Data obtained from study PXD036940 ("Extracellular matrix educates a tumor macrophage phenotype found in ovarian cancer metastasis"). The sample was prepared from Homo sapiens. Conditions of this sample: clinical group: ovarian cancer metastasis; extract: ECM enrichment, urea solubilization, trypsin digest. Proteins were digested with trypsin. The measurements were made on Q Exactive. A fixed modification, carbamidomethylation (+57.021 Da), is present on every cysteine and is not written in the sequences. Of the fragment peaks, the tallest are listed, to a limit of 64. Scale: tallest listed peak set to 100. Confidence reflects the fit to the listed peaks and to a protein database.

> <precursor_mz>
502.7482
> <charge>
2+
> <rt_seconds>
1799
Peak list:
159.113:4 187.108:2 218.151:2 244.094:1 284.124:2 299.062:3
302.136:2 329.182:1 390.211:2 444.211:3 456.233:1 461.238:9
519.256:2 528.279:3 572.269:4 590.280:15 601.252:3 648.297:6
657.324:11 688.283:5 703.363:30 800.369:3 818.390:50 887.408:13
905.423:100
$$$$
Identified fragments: 218.151 = y2 | 461.238 = y4 | 590.280 = y5 | 703.363 = y6 | 818.390 = y7 | 905.423 = y8 | 187.108 = b2 | 302.136 = b3 | 329.182 = y3-H2O | 444.211 = y4-NH3 | 572.269 = y5-H2O | 887.408 = y8-H2O | 284.124 = b3-H2O | 159.113 = a2 | 244.094 = EN internal
Sequence: VSDLENEAK [99%]
Chemical formula: C41H69N11O18
Error: -0.4 ppm
Bonds covered: 6 of 8
From protein: Laminin subunit gamma-1 (LAMC1, P11047)
Protein positions: 1558-1566
Residues whose order the peaks leave open: N6-E7, A8-K9